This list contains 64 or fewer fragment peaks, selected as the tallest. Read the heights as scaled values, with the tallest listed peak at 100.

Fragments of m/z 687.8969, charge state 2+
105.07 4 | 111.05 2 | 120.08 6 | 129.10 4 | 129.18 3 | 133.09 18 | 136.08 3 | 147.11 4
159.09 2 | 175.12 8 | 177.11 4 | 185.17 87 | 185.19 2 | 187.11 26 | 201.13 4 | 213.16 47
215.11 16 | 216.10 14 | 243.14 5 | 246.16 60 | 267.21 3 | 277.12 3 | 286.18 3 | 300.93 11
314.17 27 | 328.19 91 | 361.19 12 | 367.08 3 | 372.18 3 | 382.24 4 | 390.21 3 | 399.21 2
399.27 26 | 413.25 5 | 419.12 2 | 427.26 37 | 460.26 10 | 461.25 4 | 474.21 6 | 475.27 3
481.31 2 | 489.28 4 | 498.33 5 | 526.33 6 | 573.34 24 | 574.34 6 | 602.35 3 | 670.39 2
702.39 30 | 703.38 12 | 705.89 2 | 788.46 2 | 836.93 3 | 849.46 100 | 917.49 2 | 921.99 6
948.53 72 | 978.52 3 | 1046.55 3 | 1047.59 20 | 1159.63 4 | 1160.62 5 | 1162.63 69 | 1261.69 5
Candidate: LVDVVFELVDAR, 99%
Error: +17.3 ppm
Share of listed intensity explained: 83%
Backbone bonds with an ion: 11 of 11
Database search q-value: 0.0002
Source protein: Ribosome biogenesis GTPase A (ylqF, A0A2R8A0Z3)
Location: 23-34
Observed mass: 1373.779 Da
Assigned peaks: 120.08 Imm-F, 175.12 y1, 185.17 a2, 187.11 internal VD-CO, 213.16 b2, 215.11 internal VD, 243.14 internal EL, 246.16 y2, 277.12 internal FE, 314.17 internal VDV, 328.19 b3, 361.19 y3, 390.21 internal FEL, 399.27 a4, 413.25 internal VDVV, 427.26 b4, 460.26 y4, 461.25 internal DVVF, 489.28 internal VFEL, 498.33 a5, 526.33 b5, 573.34 y5, 702.39 y6, 849.46 y7, 948.53 y8, 1047.59 y9, 1162.63 y10, 1261.69 y11

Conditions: The sample: material: bacterial cells; medium: meat simulation medium; time: exponential growth phase. Enzyme: trypsin. The fragmentation method was HCD, and the measurements were made on Q Exactive HF-X.